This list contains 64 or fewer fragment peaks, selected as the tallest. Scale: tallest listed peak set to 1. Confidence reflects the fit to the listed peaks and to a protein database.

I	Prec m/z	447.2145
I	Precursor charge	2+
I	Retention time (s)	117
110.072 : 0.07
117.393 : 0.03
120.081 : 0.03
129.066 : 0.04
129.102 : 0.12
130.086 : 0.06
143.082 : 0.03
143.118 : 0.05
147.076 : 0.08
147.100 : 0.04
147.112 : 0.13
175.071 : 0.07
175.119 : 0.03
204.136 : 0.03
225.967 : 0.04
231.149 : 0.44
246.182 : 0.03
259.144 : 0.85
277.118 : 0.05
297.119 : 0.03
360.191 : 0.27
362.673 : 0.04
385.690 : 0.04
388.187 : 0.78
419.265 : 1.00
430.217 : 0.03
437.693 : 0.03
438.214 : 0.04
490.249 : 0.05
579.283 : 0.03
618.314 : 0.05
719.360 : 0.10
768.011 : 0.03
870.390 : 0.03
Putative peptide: SSTQDEVK, 0.90
PTMs: none
Theoretical neutral mass: 892.4138 Da
Precursor error: +0.7 ppm
Explained intensity: 15%
Backbone bonds with an ion: 5 of 7
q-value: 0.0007
Measured neutral mass: 892.414 Da
Stretches of unproven order: D5-E6
Annotation: y1-H2O 129.102, y1-NH3 130.086, a2 147.076, y1 147.112, b2 175.071, y2 246.182, precursor-H2O 2+ 438.214, y4 490.249, y5 618.314, y6 719.360

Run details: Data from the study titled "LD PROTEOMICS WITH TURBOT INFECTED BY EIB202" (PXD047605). The sample was sourced from Scophthalmus maximus. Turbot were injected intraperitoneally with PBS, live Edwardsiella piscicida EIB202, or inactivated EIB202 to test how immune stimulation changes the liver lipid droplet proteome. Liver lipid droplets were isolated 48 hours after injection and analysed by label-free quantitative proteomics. Sample details: material: liver lipid droplets; time: 48 hours post-injection; treatment: PBS injection (control). The protease here was trypsin. Fragmentation was carried out by HCD, with Q Exactive HF as the instrument.